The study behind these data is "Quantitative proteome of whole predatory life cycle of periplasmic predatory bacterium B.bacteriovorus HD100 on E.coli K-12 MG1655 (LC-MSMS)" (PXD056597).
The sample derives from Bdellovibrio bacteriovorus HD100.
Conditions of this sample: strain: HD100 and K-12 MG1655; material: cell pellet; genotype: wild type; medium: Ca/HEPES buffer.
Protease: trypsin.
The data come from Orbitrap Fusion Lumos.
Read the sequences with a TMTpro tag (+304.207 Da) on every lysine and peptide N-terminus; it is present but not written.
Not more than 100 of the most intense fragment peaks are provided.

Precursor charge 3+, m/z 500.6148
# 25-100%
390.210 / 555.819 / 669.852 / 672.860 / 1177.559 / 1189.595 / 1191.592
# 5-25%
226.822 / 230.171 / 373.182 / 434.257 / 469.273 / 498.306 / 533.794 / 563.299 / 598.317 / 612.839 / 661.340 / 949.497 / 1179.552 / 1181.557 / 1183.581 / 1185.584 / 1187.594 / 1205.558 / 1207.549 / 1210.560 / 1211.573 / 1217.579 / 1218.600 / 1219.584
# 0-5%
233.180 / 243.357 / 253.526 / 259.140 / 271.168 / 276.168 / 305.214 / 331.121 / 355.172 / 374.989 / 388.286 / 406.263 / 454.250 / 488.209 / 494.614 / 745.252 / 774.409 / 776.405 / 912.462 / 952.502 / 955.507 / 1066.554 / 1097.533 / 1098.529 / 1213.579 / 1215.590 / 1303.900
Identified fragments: [(259.140, "y2-17"), (276.168, "y2"), (305.214, "cleaved tag"), (373.182, "y3-17"), (390.210, "y3"), (406.263, "a1"), (434.257, "b1"), (469.273, "y5^2"), (488.209, "y4-17"), (494.614, "parent-18^3"), (498.306, "b3^2"), (533.794, "y6^2"), (555.819, "b4^2"), (563.299, "b2"), (612.839, "b5^2")]
Sequence: EEKDNTR (prob. 0.99)
Modified residues: only the fixed ones
Theoretical neutral mass: 1498.8237 Da
Matched intensity: 23%
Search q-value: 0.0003
From protein: PLD phosphodiesterase domain-containing protein (Bd1257, Q6MNJ6)
Species: Bdellovibrio bacteriovorus
Observed mass: 1498.823 Da
Order taken from the database: T6-R7